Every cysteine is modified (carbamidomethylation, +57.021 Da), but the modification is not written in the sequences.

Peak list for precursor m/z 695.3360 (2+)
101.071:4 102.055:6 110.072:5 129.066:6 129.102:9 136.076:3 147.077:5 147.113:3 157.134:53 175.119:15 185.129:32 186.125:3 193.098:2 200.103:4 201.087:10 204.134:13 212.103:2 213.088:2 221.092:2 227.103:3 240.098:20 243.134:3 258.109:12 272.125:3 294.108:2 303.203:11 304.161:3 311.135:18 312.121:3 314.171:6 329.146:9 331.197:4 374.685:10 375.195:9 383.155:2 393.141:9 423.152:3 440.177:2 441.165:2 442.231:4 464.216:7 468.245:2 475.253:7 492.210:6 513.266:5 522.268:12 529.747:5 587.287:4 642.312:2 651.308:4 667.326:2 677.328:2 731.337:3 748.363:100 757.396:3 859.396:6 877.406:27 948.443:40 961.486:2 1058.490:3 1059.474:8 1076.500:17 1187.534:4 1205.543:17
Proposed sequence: AIEQAEPEFAER
Match confidence: 99%
Next best: none
Modifications: none
Elemental formula: C60H92N16O22
Calculated mass: 1388.6572 Da
Explained intensity: 78%
Protein: Uncharacterized protein (FRAAL4125, Q0RIA4)
Position in protein: 6-17
Organism: Frankia alni
Measured neutral mass: 1388.657 Da
Order taken from the database: A1-I2
Assigned peaks: 101.071: Q immonium, 102.055: E immonium, 157.134: a2, 175.119: y1, 185.129: b2, 200.103: int(QA), 201.087: int(AE), 227.103: int(EP), 240.098: int(EQ-18), 243.134: int(IE), 258.109: int(EQ), 304.161: y2, 311.135: int(EQA-18), 314.171: b3, 329.146: int(EQA), 374.685: y6^2, 375.195: y3, 442.231: b4, 513.266: b5, 522.268: y4, 529.747: y9-18^2, 642.312: b6, 651.308: y5, 731.337: y6-17, 748.363: y6, 859.396: y7-18, 877.406: y7, 948.443: y8, 1058.490: y9-18, 1059.474: y9-17, 1076.500: y9, 1187.534: y10-18, 1205.543: y10

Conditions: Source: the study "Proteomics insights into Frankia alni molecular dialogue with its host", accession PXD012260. The sample was taken from Frankia alni ACN14a. Sample conditions: strain: ACN14a. The protein sample was treated with trypsin for digestion. Acquisition instrument: Q Exactive.